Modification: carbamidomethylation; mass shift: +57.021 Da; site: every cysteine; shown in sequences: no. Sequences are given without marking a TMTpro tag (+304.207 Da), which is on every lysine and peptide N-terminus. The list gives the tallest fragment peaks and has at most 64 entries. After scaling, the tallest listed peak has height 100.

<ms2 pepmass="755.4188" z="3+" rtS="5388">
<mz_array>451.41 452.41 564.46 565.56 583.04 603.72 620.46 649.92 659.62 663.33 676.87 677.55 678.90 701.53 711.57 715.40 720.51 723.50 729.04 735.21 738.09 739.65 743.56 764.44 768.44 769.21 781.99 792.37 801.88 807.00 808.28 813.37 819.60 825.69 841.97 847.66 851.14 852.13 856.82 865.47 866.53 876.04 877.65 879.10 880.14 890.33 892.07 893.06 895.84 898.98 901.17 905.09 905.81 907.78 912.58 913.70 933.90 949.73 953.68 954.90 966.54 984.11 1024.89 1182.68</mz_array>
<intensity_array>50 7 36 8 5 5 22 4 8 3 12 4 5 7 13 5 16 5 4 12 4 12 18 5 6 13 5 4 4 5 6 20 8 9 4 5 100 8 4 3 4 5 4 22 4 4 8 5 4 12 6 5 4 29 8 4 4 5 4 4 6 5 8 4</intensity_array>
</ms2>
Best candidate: AASETTTSEGLSNFLK [near certain]
Modifications: only the fixed ones; Molecular formula: C86[13C]14H164N20[15N]4O34; Cleavages seen: 10 of 15; Species: Homo sapiens; Order not fixed by the main ion series: A1-T5, S8-E9
Labelled peaks:
451.41 y1
452.41 y1 13C
564.46 y2
565.56 y2 13C
620.46 b10^2
649.92 y9^2
676.87 b11^2
711.57 y3
720.51 b12^2
764.44 b5
825.69 y4
851.14 b14^2
865.47 b6
907.78 b15^2
912.58 y5
913.70 y5 13C
966.54 b7
1182.68 b9

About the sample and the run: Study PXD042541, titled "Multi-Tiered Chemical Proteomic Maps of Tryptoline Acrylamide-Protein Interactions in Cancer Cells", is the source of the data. Biological source: Homo sapiens. Conditions of this sample: strain: Ramos; material: cells. The proteins had been digested by trypsin. Fragmentation method: CID. Expect fragment mass errors of up to 0.5 m/z.